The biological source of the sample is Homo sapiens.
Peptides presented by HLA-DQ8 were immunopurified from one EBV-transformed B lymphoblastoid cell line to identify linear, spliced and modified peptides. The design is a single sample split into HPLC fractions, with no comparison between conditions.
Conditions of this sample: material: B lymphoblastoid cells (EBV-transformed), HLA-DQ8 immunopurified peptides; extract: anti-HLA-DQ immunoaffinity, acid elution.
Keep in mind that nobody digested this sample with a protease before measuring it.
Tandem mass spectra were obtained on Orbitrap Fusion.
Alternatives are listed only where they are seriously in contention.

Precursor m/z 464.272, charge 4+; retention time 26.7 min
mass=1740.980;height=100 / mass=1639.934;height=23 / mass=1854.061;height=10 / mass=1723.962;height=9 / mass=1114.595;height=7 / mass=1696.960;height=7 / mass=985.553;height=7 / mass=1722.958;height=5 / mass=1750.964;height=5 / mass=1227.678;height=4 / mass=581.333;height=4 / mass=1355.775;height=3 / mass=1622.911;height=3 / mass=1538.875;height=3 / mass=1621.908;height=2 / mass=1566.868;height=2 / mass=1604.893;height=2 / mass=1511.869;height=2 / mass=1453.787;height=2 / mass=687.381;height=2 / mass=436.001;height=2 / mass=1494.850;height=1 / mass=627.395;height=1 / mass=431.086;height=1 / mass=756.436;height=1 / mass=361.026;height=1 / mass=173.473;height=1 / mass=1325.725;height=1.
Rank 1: ITQRKLEAARAAEQLR, probability 99%
Calculated mass: 1853.0595 Da
Bond coverage: 9 of 15
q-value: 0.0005
Residues the ladder does not order: A8-R10, A11-Q14, L15-R16
What each peak is:
y6	687.381
y9	985.553
y10	1114.595
y11	1227.678
y12	1355.775
y13	1511.869
y13++	756.436
y14	1639.934
y15	1740.980
y15++++	436.001
b5	627.395
b14	1566.868
y13-NH3	1494.850
y14-NH3	1622.911
y15-H2O	1722.958
y15-NH3	1723.962
a14	1538.875
p	1854.061